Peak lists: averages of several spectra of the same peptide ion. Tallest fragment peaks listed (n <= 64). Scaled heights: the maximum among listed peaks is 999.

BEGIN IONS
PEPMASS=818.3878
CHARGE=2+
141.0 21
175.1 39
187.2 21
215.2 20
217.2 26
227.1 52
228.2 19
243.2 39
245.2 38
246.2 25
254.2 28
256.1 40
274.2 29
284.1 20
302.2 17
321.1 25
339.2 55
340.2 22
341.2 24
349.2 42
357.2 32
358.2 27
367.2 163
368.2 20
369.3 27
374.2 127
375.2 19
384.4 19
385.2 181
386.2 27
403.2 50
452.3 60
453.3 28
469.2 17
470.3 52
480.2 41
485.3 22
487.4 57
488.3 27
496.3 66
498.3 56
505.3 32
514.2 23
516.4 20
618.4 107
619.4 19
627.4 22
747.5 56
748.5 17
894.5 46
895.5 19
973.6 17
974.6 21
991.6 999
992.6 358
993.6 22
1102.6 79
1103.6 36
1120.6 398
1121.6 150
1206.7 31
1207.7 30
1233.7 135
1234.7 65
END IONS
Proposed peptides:
#1 EDGTIEPFEMIGAAR, near certain, 99%
Modified residues: none
Formula: C70H110N18O25S
Theoretical neutral mass: 1634.7610 Da
Intensity explained: 74%
Backbone bonds with an ion: 11 of 14
Residues whose order the peaks leave open: E1-D2, G3-T4, G12-A13
Matched peaks:
- y1, 175.1
- a2, 217.2
- b2-H2O, 227.1
- b2, 245.2
- y2, 246.2
- a3, 274.2
- b3-H2O, 284.1
- y4-NH3, 357.2
- y4, 374.2
- b4-H2O, 385.2
- b4, 403.2
- y5-NH3, 470.3
- y5, 487.4
- y9 2+, 496.3
- b5-H2O, 498.3
- y6, 618.4
- y6 13C, 619.4
- b6-H2O, 627.4
- y7, 747.5
- y7 13C, 748.5
- y8, 894.5
- y8 13C, 895.5
- y9-NH3, 974.6
- y9, 991.6
- y9 13C, 992.6
- y10-H2O, 1102.6
- y10, 1120.6
- y10 13C, 1121.6
- y11, 1233.7

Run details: The sample comes from Zea mays. MS2 fragmentation method: HCD. Expect fragment mass errors of up to 0.5 m/z.